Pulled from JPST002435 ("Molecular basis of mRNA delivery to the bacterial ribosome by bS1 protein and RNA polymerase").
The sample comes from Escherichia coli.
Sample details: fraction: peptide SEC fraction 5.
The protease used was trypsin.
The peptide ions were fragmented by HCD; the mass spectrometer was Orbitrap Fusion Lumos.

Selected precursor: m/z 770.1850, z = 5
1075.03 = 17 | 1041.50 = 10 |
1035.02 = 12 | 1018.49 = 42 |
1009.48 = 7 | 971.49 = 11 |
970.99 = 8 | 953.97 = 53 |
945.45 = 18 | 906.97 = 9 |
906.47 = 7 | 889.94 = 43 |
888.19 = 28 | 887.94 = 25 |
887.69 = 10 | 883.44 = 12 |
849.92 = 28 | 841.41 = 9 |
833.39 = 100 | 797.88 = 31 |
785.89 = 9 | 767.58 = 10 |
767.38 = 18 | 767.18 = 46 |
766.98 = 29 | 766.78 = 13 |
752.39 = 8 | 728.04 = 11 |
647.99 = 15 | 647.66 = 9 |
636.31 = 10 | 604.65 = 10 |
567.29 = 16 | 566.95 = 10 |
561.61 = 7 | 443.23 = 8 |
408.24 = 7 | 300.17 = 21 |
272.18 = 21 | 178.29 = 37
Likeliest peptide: WLE[Methyl]LGLTDEEKQNQLEQLAEQYDELKHEFEK (doubtful)
Identified fragments: {"272.18": "a2", "300.17": "b2", "443.23": "b3", "636.31": "y15³⁺", "766.78": "precursor-NH3⁵⁺", "766.98": "precursor-NH3⁵⁺+i", "767.18": "precursor-NH3⁵⁺+2i", "767.38": "precursor-NH3⁵⁺+3i", "785.89": "b13²⁺", "797.88": "y12²⁺", "833.39": "y13²⁺", "841.41": "b14-NH3²⁺", "849.92": "b14²⁺", "889.94": "y14²⁺", "906.47": "b15²⁺", "906.97": "b15²⁺+i", "945.45": "y15-NH3²⁺", "953.97": "y15²⁺", "970.99": "b16²⁺", "971.49": "b16²⁺+i", "1009.48": "y16-H2O²⁺", "1018.49": "y16²⁺", "1035.02": "b17²⁺", "1075.03": "y17²⁺"}